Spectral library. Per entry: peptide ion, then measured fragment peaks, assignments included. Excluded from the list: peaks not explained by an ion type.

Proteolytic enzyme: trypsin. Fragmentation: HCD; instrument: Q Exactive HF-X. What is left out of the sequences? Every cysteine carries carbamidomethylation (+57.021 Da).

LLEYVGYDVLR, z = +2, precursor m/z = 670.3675
102.056|14[immonium E] 136.076|18[immonium Y] 175.119|26[y1] 199.180|95[a2] 227.175|69[b2]
356.218|28[b3] 387.270|19[y3] 502.301|14[y4] 722.381|100[y6] 821.456|46[y7]
984.518|49[y8] 1113.558|50[y9]
Probability correct: 99%